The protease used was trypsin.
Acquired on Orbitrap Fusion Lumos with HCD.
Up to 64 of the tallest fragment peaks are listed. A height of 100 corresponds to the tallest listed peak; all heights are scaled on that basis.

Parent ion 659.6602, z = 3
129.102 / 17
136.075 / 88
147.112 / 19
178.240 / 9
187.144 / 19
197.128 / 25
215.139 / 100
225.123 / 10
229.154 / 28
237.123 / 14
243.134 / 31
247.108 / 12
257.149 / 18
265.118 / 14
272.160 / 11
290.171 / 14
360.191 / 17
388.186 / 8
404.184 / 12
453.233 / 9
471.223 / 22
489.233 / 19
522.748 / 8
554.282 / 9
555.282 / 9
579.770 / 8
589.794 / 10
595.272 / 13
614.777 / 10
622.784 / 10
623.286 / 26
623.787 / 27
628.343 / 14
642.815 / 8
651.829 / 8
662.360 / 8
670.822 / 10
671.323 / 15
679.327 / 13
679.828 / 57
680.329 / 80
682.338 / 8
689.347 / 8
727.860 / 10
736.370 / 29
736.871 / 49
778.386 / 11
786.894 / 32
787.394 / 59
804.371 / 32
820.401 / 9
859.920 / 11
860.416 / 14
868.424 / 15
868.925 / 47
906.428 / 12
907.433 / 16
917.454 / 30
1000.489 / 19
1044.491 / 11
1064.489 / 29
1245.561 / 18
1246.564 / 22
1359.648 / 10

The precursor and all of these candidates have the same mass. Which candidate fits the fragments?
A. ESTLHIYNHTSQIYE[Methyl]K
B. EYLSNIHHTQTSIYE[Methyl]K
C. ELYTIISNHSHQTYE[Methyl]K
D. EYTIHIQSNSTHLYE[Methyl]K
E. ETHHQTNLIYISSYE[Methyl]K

C, sequence ELYTIISNHSHQTYE[Methyl]K.

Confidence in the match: 0.90
Matched peaks:
- y1-H2O, 129.10
- imm Y, 136.08
- y1, 147.11
- a2, 215.14
- b2-H2O, 225.12
- b2, 243.13
- y2-H2O, 272.16
- y2, 290.17
- b3-H2O, 388.19
- y3, 453.23
- b4-H2O, 489.23
- y4, 554.28
- y10^2, 622.78
- y11^2, 679.33
- y5, 682.34
- y7, 906.43
- b8-NH3, 917.45